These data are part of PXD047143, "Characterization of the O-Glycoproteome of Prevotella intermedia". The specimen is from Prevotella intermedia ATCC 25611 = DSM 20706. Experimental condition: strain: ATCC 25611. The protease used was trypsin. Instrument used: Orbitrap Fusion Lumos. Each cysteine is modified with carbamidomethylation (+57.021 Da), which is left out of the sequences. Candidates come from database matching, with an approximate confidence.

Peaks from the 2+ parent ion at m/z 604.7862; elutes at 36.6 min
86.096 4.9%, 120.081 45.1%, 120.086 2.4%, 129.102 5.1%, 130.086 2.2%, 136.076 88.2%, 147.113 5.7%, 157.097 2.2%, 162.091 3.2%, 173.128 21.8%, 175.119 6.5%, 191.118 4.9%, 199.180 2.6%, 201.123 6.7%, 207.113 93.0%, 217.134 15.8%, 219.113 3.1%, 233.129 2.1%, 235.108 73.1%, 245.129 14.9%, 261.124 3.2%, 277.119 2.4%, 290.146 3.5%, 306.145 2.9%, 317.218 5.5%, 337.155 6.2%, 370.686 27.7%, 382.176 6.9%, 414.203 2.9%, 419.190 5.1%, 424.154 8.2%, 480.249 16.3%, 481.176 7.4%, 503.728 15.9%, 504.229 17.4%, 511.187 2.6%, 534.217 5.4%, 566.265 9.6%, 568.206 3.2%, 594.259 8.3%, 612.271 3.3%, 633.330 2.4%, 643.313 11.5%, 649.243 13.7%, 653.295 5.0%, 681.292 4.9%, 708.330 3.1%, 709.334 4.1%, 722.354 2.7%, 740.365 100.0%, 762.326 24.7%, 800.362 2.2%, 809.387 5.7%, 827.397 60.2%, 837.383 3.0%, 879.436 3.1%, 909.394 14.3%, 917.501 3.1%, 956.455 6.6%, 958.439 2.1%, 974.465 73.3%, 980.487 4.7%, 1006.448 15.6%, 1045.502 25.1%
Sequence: YAFSPYM[Dioxidation]GLK, very likely, 90%
Modifications: dioxidation on M7 | Theoretical neutral mass: 1207.5583 Da | Cleavages seen: 8 of 9 | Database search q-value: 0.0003 | Order taken from the database: G8-L9
Peaks accounted for:
86.096 4.9% immonium L/I, 120.081 45.1% immonium F, 120.086 2.4% ?, 129.102 5.1% y1-H2O, 130.086 2.2% y1-NH3, 136.076 88.2% immonium Y, 147.113 5.7% y1, 157.097 2.2% ?, 162.091 3.2% ?, 173.128 21.8% ?, 175.119 6.5% ?, 191.118 4.9% int. AF-CO, 199.180 2.6% ?, 201.123 6.7% ?, 207.113 93.0% a2, 217.134 15.8% ?, 219.113 3.1% int. AF, 233.129 2.1% int. PY-CO, 235.108 73.1% b2, 245.129 14.9% ?, 261.124 3.2% int. PY, 277.119 2.4% ?, 290.146 3.5% ?, 306.145 2.9% int. AFS, 317.218 5.5% y3, 337.155 6.2% ?, 370.686 27.7% y6^2+, 382.176 6.9% b3, 414.203 2.9% y7^2+, 419.190 5.1% ?, 424.154 8.2% int. PYM[Dioxidation], 480.249 16.3% y4, 481.176 7.4% int. PYM[Dioxidation]G, 503.728 15.9% ?, 504.229 17.4% ?, 511.187 2.6% int. SPYM[Dioxidation], 534.217 5.4% ?, 566.265 9.6% b5, 568.206 3.2% ?, 594.259 8.3% int. PYM[Dioxidation]GL, 612.271 3.3% ?, 633.330 2.4% ?, 643.313 11.5% y5, 649.243 13.7% ?, 653.295 5.0% ?, 681.292 4.9% ?, 708.330 3.1% ?, 709.334 4.1% ?, 722.354 2.7% ?, 740.365 100.0% y6, 762.326 24.7% ?, 800.362 2.2% ?, 809.387 5.7% y7-H2O, 827.397 60.2% y7, 837.383 3.0% ?, 879.436 3.1% ?, 909.394 14.3% ?, 917.501 3.1% ?, 956.455 6.6% y8-H2O, 958.439 2.1% ?, 974.465 73.3% y8, 980.487 4.7% ?, 1006.448 15.6% ?, 1045.502 25.1% y9